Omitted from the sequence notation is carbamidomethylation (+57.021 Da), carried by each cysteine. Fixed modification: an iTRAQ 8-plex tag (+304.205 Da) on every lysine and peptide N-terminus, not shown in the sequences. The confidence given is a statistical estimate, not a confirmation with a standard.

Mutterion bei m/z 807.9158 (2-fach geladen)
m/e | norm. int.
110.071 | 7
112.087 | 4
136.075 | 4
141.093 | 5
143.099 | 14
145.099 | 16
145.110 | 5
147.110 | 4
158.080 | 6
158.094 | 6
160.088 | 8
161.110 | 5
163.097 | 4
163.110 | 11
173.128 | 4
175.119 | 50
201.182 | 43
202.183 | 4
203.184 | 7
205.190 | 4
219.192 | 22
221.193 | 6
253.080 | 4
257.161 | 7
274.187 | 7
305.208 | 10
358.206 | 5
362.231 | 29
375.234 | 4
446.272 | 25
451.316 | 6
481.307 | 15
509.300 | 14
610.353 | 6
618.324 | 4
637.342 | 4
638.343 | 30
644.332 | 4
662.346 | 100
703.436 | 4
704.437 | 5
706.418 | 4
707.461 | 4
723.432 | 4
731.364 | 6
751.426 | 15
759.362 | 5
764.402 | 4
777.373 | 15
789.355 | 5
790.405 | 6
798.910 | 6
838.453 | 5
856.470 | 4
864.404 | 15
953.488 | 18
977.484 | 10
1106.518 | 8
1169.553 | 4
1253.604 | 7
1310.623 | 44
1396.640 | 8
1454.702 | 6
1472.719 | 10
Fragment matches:
175.119 → y1
274.187 → y2
375.234 → y3
446.272 → y4
662.346 → y6
777.373 → y7
864.404 → y8
977.484 → y9
1106.518 → y10
1253.604 → y11
362.231 → b1
509.300 → b2
638.343 → b3
751.426 → b4
838.453 → b5
953.488 → b6
1169.553 → b8
158.094 → y1-NH3
257.161 → y2-NH3
358.206 → y3-NH3
644.332 → y6-H2O
759.362 → y7-H2O
481.307 → a2
610.353 → a3
723.432 → a4
798.910 → precursor-H2O^2+
112.087 → imm. R-NH3
Assignment: GFEISN(deam)SEATVR
P(correct): 0.99
Chemical formula: C62[13C]7H111N18[15N]O25
Monoisotopic mass: 1613.8204 Da
Mass error: -2.1 ppm
Matched intensity: 57%
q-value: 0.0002
Measured neutral mass: 1613.817 Da

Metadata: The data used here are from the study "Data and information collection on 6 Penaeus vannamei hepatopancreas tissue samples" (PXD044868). The biological material was derived from Penaeus vannamei. Sample conditions: material: hepatopancreas; treatment: white spot syndrome virus infection; time: 12 h post infection. Digestion was done with trypsin. The experiment used Q Exactive HF as its mass spectrometer.